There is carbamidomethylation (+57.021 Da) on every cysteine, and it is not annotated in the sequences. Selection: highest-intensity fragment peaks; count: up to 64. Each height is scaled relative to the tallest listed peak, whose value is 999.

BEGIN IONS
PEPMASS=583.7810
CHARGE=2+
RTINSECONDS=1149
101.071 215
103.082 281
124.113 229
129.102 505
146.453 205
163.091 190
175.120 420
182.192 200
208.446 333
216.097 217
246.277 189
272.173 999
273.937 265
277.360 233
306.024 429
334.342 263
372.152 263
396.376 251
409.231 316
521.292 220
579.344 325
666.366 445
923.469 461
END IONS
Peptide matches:
* NEQESAVHPR	99%
Modifications: none
Formula: C47H75N17O18
Theoretical neutral mass: 1165.5476 Da
Precursor mass error: -0.1 ppm
Intensity explained: 49%
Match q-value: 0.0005
From protein: Drebrin-like protein (DBNL, Q9UJU6)
Protein positions: 249-258
Taxon: Homo sapiens
Stretches of unproven order: N1-E2, A6-V7
Labelled peaks:
y1: 175.120
y2: 272.173
y3: 409.231
y5: 579.344
y6: 666.366
y8: 923.469
b3: 372.152
a2: 216.097
imm Q: 101.071

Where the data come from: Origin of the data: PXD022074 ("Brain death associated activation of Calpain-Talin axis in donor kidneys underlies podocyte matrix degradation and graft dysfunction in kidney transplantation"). Taxon: Homo sapiens. Experimental condition: run type: fraction series; material: kidney cortex biopsy, pooled; fraction: gel slice 12. Enzyme: trypsin. Measurements were performed with Q Exactive HF as the instrument.